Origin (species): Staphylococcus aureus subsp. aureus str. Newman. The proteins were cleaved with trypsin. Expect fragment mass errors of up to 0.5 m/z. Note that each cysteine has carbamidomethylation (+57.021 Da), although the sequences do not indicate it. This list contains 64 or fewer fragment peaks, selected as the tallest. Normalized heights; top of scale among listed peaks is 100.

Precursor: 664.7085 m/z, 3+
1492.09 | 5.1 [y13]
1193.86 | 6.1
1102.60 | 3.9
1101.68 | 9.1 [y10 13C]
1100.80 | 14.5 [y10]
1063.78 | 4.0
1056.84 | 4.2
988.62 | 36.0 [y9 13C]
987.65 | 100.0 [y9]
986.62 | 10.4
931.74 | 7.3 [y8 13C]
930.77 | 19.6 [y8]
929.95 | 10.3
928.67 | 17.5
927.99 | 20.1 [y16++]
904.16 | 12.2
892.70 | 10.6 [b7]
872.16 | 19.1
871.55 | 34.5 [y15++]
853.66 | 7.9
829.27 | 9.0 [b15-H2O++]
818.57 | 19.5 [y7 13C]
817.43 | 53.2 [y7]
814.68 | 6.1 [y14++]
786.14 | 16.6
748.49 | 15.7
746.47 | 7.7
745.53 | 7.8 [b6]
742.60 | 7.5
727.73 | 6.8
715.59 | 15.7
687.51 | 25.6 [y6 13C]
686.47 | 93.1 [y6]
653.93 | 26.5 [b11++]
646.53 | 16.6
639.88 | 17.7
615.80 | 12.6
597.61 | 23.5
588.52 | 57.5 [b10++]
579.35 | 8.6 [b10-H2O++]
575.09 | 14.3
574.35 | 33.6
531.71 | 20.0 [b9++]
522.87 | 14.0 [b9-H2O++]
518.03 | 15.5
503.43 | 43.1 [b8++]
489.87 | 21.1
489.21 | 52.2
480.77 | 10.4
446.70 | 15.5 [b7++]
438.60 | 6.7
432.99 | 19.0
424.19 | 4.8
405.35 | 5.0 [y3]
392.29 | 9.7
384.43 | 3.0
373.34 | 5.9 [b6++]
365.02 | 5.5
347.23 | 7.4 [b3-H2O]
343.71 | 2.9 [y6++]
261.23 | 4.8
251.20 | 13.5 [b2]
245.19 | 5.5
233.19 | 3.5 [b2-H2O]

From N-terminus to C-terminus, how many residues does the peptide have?
17 residues.

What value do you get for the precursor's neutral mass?
1991.104 Da, which is the difference m/z − 1.00728 multiplied by 3.

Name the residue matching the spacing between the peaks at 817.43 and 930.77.
Taking the difference yields 113.34, in agreement with leucine or isoleucine (L/I), residue mass 113.08.

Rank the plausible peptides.
HLNK(+8)PFFIGIMPIASYK(+8), secure, 99%

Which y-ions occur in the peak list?
y3, y6, y7, y8, y9, y10, y13, y14, y15 and y16.

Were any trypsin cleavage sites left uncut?
No.